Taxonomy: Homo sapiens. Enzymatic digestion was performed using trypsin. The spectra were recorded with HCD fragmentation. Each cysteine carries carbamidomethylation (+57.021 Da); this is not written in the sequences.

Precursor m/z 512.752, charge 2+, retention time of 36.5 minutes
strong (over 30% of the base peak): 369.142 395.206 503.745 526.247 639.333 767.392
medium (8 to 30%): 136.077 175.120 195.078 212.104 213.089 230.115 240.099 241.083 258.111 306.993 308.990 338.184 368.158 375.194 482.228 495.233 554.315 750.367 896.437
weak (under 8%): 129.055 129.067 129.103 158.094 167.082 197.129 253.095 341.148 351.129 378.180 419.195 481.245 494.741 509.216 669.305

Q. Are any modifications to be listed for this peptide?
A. No.

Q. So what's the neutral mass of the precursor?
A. It is 1023.489 Da, since (m/z − 1.00728) × 2 gives that value.

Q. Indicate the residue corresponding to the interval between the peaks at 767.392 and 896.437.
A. gap=129.045; residue=glutamate (E); residue mass=129.043

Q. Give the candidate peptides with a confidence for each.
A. QEQLMGYR, probability 99%

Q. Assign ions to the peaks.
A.
136.077 → imm Y
158.094 → y1-NH3
175.120 → y1
230.115 → a2
240.099 → b2-H2O
241.083 → b2-NH3
258.111 → b2
338.184 → y2
368.158 → b3-H2O
369.142 → b3-NH3
378.180 → y3-NH3
395.206 → y3
481.245 → b4-H2O
482.228 → b4-NH3
503.745 → parent-H2O^2+
509.216 → y4-NH3
526.247 → y4
639.333 → y5
669.305 → b6-H2O
750.367 → y6-NH3
767.392 → y6
896.437 → y7

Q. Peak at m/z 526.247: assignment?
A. The peak at m/z 526.247 belongs to y4, i.e. the last 4 residues (MGYR), charge 1+.